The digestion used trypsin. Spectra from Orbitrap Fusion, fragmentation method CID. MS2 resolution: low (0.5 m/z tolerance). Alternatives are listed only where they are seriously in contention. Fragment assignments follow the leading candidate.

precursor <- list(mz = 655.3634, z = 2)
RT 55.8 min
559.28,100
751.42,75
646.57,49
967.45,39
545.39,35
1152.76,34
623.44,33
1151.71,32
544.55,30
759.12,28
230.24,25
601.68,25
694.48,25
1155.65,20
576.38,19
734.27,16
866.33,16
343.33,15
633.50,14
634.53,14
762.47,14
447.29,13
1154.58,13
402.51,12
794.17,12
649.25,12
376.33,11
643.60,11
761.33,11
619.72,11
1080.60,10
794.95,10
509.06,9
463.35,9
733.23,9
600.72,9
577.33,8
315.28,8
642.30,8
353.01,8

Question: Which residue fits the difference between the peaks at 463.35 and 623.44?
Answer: A residue mass of 160.03, that of cysteine (C) with carbamidomethylation, matches the observed gap of 160.09.

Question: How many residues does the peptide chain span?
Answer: The peptide has 7 residues.

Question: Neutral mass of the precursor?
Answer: 1308.712 Da. Working: subtract the proton mass 1.00728 from the m/z, then multiply by 2.

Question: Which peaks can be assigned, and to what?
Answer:
y1 +K(tmt)	376.33
y2 +S	463.35
y3 +C(cam)	623.44
y4 +Q	751.42
y5 +D	866.33
y6 +T	967.45
b1 +(tmt)-L	343.33
b3 +TD	559.28
a1	315.28
prec-H2O++	646.57

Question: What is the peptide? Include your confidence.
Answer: (tmt)-LTDQC(cam)SK(tmt)
Chance of being right: 99%